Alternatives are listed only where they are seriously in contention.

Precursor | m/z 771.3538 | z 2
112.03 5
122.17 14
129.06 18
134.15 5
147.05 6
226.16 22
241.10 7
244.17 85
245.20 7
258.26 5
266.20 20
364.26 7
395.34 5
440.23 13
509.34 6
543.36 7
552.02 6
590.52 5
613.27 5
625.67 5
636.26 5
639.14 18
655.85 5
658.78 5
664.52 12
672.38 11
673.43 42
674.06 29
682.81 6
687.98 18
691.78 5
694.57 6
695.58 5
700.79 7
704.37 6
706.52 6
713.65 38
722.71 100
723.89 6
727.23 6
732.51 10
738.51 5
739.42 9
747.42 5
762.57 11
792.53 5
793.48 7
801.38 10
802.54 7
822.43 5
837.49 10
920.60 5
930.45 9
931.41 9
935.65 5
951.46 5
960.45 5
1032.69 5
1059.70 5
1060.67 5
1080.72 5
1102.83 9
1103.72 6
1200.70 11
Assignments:
* 147.05 = y1 +K
* 244.17 = y2 +P
* 440.23 = y4 +PV
* 792.53 = y7 +GKS[Phospho]
* 920.60 = y8 +K
* 687.98 = y12++
* 364.26 = b3 +S[Phospho]PV
* 129.06 = y1-H2O
* 226.16 = y2-H2O
* 509.34 = y5-H3PO4
* 694.57 = y7-H3PO4
* 822.43 = y8-H3PO4
* 951.46 = y9-H3PO4
* 1080.72 = y10-H3PO4
* 266.20 = b3-H3PO4
* 395.34 = b4-H3PO4
* 837.49 = b8-H3PO4
* 1200.70 = b11-H3PO4
* 639.14 = y12-H3PO4++ or y11++
* 722.71 = precursor-H3PO4++
* 762.57 = precursor-H2O++
Candidates, best first:
1. S[Phospho]PVEEKGKS[Phospho]PVPK [99%]
Theoretical neutral mass: 1540.6939 Da | Intensity explained: 50% | Cleavages seen: 7 of 12

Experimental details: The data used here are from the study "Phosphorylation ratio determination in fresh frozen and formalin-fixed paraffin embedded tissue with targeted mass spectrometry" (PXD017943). Taxon: Homo sapiens. Instrument = Orbitrap Fusion Lumos. Expect fragment mass errors of up to 0.5 m/z.